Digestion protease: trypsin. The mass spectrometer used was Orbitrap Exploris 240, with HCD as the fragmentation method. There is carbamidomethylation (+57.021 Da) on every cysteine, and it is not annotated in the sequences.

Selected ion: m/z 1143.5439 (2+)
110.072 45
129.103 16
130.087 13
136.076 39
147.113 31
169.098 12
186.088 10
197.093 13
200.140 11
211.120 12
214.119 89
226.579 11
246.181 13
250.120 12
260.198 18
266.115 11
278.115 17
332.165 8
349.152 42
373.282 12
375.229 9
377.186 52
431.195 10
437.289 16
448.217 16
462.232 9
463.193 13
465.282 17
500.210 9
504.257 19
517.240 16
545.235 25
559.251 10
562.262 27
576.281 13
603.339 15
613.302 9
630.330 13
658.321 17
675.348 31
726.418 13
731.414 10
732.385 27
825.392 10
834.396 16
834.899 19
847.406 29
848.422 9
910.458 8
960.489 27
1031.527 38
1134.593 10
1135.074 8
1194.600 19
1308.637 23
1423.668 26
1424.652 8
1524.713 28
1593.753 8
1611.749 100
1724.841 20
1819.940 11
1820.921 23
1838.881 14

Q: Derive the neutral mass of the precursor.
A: The calculation (m/z − 1.00728) × 2 returns 2285.073 Da.

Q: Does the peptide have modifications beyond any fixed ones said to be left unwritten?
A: Yes, list deamidation on N9.

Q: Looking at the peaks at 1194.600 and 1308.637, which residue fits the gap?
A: The gap amounts to 114.037; the matching residue is asparagine (N) at residue mass 114.043.

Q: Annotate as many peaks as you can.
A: 147.113 y1 | 246.181 y2 | 375.229 y3 | 504.257 y4 | 603.339 y5 | 732.385 y6 | 847.406 y7 | 960.489 y8 | 1031.527 y9 | 1194.600 y10 | 1308.637 y11 | 1423.668 y12 | 1524.713 y13 | 1611.749 y14 | 1724.841 y15 | 1838.881 y16 | 214.119 b2 | 377.186 b3 | 448.217 b4 | 562.262 b5 | 675.348 b6 | 129.103 y1-H2O | 130.087 y1-NH3 | 1593.753 y14-H2O | 197.093 b2-NH3 | 431.195 b4-NH3 | 545.235 b5-NH3 | 658.321 b6-NH3 | 186.088 int AN | 250.120 int NY-CO | 278.115 int NY | 349.152 int NYA | 463.193 int NYAN | 136.076 imm(Y)

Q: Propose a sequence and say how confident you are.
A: {"VNYANISTN[Deamidated]NYALDEVEEVK": "probable, 95%"}